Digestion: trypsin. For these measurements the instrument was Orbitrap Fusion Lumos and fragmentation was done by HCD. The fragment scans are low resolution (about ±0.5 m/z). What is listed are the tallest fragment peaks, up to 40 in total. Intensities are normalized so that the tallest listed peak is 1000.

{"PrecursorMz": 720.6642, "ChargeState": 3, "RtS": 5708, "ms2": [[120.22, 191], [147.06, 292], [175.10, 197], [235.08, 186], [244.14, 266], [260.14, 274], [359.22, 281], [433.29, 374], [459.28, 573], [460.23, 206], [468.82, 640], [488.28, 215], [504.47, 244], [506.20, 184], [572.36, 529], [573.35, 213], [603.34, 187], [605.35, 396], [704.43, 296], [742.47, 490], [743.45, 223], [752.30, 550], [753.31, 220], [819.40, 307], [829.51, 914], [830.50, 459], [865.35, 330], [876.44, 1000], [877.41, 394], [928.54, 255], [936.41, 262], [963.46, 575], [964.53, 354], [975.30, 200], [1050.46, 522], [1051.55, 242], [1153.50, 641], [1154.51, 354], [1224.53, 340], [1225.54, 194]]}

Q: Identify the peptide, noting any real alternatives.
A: {"FDDGAVFLAACSSGDTDEVLK": 0.99}

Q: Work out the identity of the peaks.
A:
147.06: y1
235.08: a2
260.14: y2
359.22: y3
468.82: b9^2
488.28: y4
504.47: b10^2
506.20: b5
603.34: y5
605.35: b6
704.43: y6
752.30: b7
753.31: b7 isotope
819.40: y7
865.35: b8
876.44: y8
877.41: y8 isotope
936.41: b9
963.46: y9
964.53: y9 isotope
1050.46: y10
1051.55: y10 isotope
1153.50: y11
1154.51: y11 isotope
1224.53: y12
1225.54: y12 isotope

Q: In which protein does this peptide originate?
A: Protein phosphatase 1 regulatory subunit 12A (Ppp1r12a, Q9DBR7), residues 38 to 58.

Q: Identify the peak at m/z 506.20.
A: m/z 506.20 is b5: the first 5 residues (FDDGA), charge 1+.

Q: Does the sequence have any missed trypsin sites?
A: Zero missed sites.